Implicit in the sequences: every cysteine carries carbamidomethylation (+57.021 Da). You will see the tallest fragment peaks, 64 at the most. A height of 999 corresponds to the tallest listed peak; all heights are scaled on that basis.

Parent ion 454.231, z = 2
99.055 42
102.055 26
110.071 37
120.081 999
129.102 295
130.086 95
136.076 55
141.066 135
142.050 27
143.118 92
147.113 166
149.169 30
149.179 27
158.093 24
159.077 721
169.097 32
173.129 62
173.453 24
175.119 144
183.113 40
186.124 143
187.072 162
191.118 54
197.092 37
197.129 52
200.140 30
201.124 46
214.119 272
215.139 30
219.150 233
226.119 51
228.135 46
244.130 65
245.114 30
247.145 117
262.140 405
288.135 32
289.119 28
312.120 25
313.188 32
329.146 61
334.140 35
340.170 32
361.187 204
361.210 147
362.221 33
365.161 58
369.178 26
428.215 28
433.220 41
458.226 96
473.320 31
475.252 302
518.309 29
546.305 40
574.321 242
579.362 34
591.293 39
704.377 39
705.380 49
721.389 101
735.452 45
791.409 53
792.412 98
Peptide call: DAFVNVDK
Conf.: 0.99
Not ruled out: none found
Theoretical neutral mass: 906.4447 Da
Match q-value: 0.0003
Neutral mass: 906.447 Da
Stretches of unproven order: D1-A2
Peak identities: Imm-F (120.081), y1-H2O (129.102), y1-NH3 (130.086), y1 (147.113), a2 (159.077), int. VN-CO (186.124), b2 (187.072), int. VN (214.119), int. FV-CO (219.150), y2-H2O (244.130), y2-NH3 (245.114), int. FV (247.145), y2 (262.140), int. VNV (313.188), int. NVD (329.146), b3 (334.140), int. FVN (361.187), y3 (361.210), int. VNVD (428.215), y4-NH3 (458.226), y4 (475.252), y5 (574.321), y6 (721.389)

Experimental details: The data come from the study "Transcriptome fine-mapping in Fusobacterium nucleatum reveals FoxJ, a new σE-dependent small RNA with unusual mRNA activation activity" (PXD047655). Organism: Fusobacterium nucleatum subsp. nucleatum ATCC 23726. Experimental condition: strain: ATCC 23726; material: cells; genome: NZ_CP028109.1. The proteins had been digested by trypsin. Fragmentation was carried out by HCD, with Orbitrap Fusion as the instrument.